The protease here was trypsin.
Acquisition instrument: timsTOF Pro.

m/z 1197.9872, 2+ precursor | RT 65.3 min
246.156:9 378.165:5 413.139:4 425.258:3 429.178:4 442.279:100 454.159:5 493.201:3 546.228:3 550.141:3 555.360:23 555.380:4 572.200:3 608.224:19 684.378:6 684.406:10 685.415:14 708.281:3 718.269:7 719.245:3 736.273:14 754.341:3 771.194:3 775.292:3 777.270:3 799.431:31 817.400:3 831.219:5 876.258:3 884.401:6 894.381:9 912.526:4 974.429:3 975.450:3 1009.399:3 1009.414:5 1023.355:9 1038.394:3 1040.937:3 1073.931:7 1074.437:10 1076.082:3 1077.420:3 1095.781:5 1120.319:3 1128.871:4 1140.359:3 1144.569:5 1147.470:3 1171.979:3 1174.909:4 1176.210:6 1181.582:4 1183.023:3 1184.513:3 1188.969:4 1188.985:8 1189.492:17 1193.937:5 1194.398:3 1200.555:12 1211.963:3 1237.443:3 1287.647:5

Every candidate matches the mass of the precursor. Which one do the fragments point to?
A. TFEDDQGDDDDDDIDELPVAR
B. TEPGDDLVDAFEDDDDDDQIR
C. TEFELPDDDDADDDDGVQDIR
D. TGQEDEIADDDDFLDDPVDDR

TFEDDQGDDDDDDIDELPVAR (A). b and y ion matches: 15 for A, 1 for B, 3 for C and 2 for D.

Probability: 99%
Assignments: {"y2": 246.156, "b3": 378.165, "y4-NH3": 425.258, "y4": 442.279, "b4": 493.201, "y5": 555.360, "b5": 608.224, "y6": 684.406, "a6": 708.281, "b6-H2O": 718.269, "b6-NH3": 719.245, "b6": 736.273, "b7-H2O": 775.292, "y7": 799.431, "y16++": 894.381, "y8": 912.526, "y18++": 1009.414, "b9": 1023.355, "y19++": 1073.931, "y19++ 13C": 1074.437, "y20++": 1147.470, "precursor-H2O++": 1188.985, "precursor-NH3++": 1189.492}